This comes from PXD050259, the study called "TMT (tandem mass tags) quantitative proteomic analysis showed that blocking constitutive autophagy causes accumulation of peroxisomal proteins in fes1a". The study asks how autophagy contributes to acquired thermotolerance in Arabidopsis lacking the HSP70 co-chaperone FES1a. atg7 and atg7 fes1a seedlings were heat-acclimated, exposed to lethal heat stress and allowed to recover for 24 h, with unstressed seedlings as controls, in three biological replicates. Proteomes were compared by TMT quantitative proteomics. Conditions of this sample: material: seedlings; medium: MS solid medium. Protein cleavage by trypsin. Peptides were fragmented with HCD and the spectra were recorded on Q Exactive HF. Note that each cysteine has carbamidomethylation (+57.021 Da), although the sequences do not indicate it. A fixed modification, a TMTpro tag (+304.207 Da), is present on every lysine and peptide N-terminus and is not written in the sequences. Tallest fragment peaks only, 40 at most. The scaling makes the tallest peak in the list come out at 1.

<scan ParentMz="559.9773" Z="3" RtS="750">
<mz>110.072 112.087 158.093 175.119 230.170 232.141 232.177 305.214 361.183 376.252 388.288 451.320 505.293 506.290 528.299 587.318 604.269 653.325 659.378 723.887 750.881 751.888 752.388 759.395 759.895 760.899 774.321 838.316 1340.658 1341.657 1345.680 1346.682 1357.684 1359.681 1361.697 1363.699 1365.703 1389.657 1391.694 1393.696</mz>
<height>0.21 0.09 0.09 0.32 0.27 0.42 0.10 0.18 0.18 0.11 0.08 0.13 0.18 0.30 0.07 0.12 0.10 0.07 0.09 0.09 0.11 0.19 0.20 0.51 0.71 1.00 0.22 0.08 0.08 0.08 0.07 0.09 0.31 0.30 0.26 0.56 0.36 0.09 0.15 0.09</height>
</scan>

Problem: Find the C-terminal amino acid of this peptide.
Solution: R, arginine.

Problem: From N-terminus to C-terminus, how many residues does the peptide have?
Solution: It has 9 residues.

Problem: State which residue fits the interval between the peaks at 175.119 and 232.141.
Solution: The peaks are 57.022 apart, matching glycine (G) with residue mass 57.021.

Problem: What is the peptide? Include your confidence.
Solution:
* AEHKNEEGR (prob. 99%)

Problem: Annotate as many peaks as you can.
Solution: 110.072: immonium H; 112.087: immonium R-NH3; 158.093: y1-NH3; 175.119: y1; 232.141: y2; 305.214: whole tag; 361.183: y3; 376.252: b1; 505.293: b2; 587.318: y7(2+); 604.269: y5; 659.378: b6(2+)

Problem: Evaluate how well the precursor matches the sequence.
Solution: Referenced to the computed m/z of 559.9770, the error is +0.6 ppm.

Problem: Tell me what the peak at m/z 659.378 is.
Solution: mz=659.378; ion=b6(2+); description=the first 6 residues (AEHKNE), charge 2+

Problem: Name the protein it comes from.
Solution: (thale cress) hypothetical protein (AXX17_At3g09720, A0A384KII4), residues 17 to 25; it is shared, with other genes numbering 1.

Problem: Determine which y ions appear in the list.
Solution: y1, y2, y3, y5 and y7.